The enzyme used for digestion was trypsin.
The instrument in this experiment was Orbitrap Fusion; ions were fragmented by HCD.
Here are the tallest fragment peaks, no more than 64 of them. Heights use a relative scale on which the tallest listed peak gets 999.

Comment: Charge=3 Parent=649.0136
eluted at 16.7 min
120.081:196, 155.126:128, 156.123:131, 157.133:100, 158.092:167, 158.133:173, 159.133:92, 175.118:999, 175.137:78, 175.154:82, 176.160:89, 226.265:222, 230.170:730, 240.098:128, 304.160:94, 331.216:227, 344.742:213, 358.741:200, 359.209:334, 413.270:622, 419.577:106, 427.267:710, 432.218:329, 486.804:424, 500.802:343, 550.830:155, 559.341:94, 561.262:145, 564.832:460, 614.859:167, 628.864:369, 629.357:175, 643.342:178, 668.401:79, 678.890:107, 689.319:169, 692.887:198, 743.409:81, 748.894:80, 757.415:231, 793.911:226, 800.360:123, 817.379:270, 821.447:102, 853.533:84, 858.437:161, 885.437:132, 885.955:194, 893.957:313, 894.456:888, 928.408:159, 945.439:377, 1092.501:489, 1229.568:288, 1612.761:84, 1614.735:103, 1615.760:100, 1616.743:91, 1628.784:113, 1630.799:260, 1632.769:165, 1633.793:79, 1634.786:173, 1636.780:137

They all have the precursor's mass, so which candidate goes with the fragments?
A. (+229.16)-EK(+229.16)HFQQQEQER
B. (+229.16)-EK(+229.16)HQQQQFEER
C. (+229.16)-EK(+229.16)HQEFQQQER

A; (+229.16)-EK(+229.16)HFQQQEQER. Ion matches (b and y): 21 for A, 11 for B and 14 for C.

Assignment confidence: 99%
Fragment annotation: 175.12 [y1]; 304.16 [y2]; 432.22 [y3]; 561.26 [y4]; 689.32 [y5]; 817.38 [y6]; 945.44 [y7]; 1092.50 [y8]; 1229.57 [y9]; 793.91 [y10^2]; 359.21 [b1]; 358.74 [b2^2]; 853.53 [b3]; 427.27 [b3^2]; 500.80 [b4^2]; 564.83 [b5^2]; 628.86 [b6^2]; 692.89 [b7^2]; 757.42 [b8^2]; 821.45 [b9^2]; 885.96 [b10^2]; 158.09 [y1-17]; 800.36 [y6-17]; 928.41 [y7-17]; 748.89 [b8-17^2]; 331.22 [a1]; 643.34 [p-17^3]; 120.08 [Imm-F]; 230.17 [tag ion]